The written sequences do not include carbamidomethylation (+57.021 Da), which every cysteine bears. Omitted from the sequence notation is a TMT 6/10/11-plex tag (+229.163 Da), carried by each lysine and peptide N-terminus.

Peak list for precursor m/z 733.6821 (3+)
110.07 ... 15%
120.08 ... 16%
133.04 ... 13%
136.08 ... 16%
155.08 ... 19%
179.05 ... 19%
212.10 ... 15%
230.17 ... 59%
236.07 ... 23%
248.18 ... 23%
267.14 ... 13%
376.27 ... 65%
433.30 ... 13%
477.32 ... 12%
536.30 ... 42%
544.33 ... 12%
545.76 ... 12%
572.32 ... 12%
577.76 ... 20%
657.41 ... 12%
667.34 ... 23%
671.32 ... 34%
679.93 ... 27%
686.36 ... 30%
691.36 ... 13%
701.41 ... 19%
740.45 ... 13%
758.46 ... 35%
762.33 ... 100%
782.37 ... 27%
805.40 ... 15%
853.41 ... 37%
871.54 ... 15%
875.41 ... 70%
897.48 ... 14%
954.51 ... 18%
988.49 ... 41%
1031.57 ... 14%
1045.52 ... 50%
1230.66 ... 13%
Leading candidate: EQCDLLGPGM(ox)ADMCK
Assignment confidence: 0.98
Modified residues: oxidation on M10
Theoretical neutral mass: 2198.0246 Da
Precursor error: -0.0 ppm
Bond coverage: 9 of 14
Protein's organism: Felis catus
Observed mass: 2198.024 Da
What each peak is: 133.04 = immonium C(cam) | 155.08 = internal GP | 212.10 = internal GPG | 230.17 = intact tag | 376.27 = y1+ | 536.30 = y2+ | 545.76 = y8-CH4SO++ | 577.76 = y8++ | 667.34 = y3+ | 762.33 = b4+ | 782.37 = y4+ | 853.41 = y5+ | 875.41 = b5+ | 988.49 = b6+ | 1045.52 = b7+

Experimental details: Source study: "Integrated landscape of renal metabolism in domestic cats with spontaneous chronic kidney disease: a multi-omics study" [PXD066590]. The sample comes from Felis catus. Recorded for this sample: material: kidney cortex. The protease here was trypsin. Mass spectrometer: Orbitrap Fusion Lumos.